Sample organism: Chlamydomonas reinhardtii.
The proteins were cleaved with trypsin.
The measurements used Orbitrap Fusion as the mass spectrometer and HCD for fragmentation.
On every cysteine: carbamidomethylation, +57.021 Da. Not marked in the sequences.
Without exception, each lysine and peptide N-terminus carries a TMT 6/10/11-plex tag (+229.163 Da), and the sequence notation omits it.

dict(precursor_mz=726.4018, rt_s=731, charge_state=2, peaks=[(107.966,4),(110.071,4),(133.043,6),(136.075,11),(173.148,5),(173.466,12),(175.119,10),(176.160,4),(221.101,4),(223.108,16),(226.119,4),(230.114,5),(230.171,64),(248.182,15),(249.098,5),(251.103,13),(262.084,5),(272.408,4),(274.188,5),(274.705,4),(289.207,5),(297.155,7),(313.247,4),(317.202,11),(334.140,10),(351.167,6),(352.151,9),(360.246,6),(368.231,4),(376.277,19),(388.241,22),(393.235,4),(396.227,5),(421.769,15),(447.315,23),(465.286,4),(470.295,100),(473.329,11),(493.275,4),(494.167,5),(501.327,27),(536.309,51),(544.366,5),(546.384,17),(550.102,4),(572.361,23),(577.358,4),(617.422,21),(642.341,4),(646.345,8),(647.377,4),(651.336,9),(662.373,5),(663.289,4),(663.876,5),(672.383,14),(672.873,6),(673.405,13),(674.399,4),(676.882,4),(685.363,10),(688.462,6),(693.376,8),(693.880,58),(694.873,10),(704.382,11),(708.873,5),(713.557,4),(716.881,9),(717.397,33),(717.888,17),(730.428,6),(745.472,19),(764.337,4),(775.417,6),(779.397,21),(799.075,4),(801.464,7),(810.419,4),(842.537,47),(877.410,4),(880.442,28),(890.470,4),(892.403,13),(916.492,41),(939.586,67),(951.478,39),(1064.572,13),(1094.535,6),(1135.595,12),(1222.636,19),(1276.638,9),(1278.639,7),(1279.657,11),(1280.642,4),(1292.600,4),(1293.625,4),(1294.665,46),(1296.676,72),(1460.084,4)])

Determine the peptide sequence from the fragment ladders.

Precursor m/z 726.4018, charge 2+, neutral mass 1450.789 Da.

The y series is read from the C-terminus and starts from water plus a proton (19.018):
y1 376.277: +357.259 = K(+229.16)
y2 536.309: +160.032 = C(+57.02)
y3 651.336: +115.027 = D
y 779.397: +128.061 = possibly Q, or A + G
y 880.442: +101.045 = T
y 951.478: +71.036 = A
y 1064.572: +113.094 = L/I
y 1135.595: +71.023 = A
Between the last y ion and the whole peptide (MH+): 316.20 = S with the terminal +229.16

b series from the N-terminal end, starting value H+ (1.007):
b1 317.202: +316.195 = S with the terminal +229.16
b2 388.241: +71.039 = A
b3 501.327: +113.086 = L/I
b4 572.361: +71.034 = A
b5 673.405: +101.044 = T
b6 730.428: +57.023 = G
b7 801.464: +71.036 = A
b8 916.492: +115.028 = D
Delta (MH+ - H2O - last b): 517.29 = possibly C(+57.02) + K(+229.16)

The peptide SALATGADCK is the match, with a theoretical mass of 1450.786 Da. These steps cannot tell L from I.

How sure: confident
Identified fragments: immonium C(cam) at 133.043, int(ATG) at 230.114, intact tag at 230.171, a1 at 289.207, b1 at 317.202, a2 at 360.246, y1 at 376.277, b2 at 388.241, a3 at 473.329, b3 at 501.327, y2 at 536.309, a4 at 544.366, b4 at 572.361, y3 at 651.336, b5 at 673.405, p-H2O++ at 717.397, p-NH3++ at 717.888, b6 at 730.428, y5 at 779.397, b7 at 801.464, y6 at 880.442, b8 at 916.492, y7 at 951.478, y8 at 1064.572, y9 at 1135.595